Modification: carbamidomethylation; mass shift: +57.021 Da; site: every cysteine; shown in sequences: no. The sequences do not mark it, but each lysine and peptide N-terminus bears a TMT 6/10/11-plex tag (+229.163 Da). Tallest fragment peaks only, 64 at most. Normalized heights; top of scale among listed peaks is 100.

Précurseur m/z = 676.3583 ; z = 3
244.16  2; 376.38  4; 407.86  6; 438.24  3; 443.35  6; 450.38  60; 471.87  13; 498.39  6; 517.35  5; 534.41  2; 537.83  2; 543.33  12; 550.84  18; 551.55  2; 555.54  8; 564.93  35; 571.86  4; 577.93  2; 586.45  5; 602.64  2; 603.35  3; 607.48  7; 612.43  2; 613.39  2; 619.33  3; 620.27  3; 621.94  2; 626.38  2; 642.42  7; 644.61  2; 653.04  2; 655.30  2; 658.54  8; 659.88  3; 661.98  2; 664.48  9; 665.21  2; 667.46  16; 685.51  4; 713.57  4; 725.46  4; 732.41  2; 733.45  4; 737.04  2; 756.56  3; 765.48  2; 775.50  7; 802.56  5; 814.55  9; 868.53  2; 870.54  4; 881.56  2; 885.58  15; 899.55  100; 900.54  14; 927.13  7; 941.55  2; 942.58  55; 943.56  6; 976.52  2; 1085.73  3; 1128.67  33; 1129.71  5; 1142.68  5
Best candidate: AGVEVEAGWPCSGPLLR
Match confidence: very high
Runners-up: none
Modified residues: only the fixed ones | Formula: C87[13C]4H144N23[15N]O26S | Theoretical neutral mass: 2026.0509 Da | Mass error: +1.1 ppm | Explained intensity: 77% | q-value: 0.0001 | Protein: ER degradation-enhancing alpha-mannosidase-like protein 2 (EDEM2, Q9BV94) | Residues: 136-152 | Protein's organism: Homo sapiens
Peak identities:
244.16  2 (?); 376.38  4 (?); 407.86  6 (?); 438.24  3 (?); 443.35  6 (?); 450.38  60 (y8^2); 471.87  13 (b8^2); 498.39  6 (y4); 517.35  5 (?); 534.41  2 (?); 537.83  2 (?); 543.33  12 (y9^2); 550.84  18 (?); 551.55  2 (?); 555.54  8 (y5); 564.93  35 (b9^2); 571.86  4 (y10^2); 577.93  2 (?); 586.45  5 (b4); 602.64  2 (?); 603.35  3 (?); 607.48  7 (y11^2); 612.43  2 (?); 613.39  2 (b10^2); 619.33  3 (?); 620.27  3 (?); 621.94  2 (?); 626.38  2 (?); 642.42  7 (y6); 644.61  2 (?); 653.04  2 (?); 655.30  2 (?); 658.54  8 (?); 659.88  3 (?); 661.98  2 (?); 664.48  9 (?); 665.21  2 (?); 667.46  16 (b5-H2O); 685.51  4 (b5); 713.57  4 (?); 725.46  4 (?); 732.41  2 (?); 733.45  4 (?); 737.04  2 (?); 756.56  3 (b13-H2O^2); 765.48  2 (?); 775.50  7 (?); 802.56  5 (y7); 814.55  9 (b6); 868.53  2 (?); 870.54  4 (b15^2); 881.56  2 (?); 885.58  15 (b7); 899.55  100 (y8); 900.54  14 (y8 iso1); 927.13  7 (b16^2); 941.55  2 (?); 942.58  55 (b8); 943.56  6 (b8 iso1); 976.52  2 (?); 1085.73  3 (y9); 1128.67  33 (b9); 1129.71  5 (b9 iso1); 1142.68  5 (y10)

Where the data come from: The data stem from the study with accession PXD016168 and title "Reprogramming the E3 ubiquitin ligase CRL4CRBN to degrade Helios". Species of origin: Homo sapiens. Experimental condition: run type: fraction series; strain: Jurkat; material: cells; health: T-cell acute lymphoblastic leukemia cell line; time: 4 hours; tmt channels: vehicle (DMSO) x3, ALV1 1 µM, ALV2 1 µM; fraction: 12. Digestion was done with trypsin. Spectra were recorded on Orbitrap Fusion Lumos using CID fragmentation. MS2 resolution: low (0.5 m/z tolerance).